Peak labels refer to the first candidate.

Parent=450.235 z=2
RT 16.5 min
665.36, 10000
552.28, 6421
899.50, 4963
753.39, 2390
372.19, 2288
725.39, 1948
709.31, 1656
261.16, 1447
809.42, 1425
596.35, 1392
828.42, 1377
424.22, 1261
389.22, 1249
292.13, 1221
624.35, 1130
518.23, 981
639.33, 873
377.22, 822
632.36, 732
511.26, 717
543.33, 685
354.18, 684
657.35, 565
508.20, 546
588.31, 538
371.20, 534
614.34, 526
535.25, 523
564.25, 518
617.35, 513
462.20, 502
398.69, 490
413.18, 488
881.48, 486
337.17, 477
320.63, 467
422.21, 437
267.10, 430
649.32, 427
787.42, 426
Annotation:
261.16 → y2
389.22 → y3
552.28 → y4
665.36 → y5
828.42 → y6
511.26 → b4
639.33 → b5
372.19 → y3-NH3
535.25 → y4-NH3
Interpretation: AYLYQNK
Reliability: 99%
Next best: -
Mods: none
Molecular formula: C42H62N10O12
Monoisotopic mass: 898.4549 Da
Intensity explained: 46%
Bond coverage: 5 of 6
Observed mass: 898.455 Da

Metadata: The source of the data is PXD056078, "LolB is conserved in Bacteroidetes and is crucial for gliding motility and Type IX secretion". The sample derives from Flavobacterium johnsoniae. The protease used was trypsin. MS used: timsTOF Pro.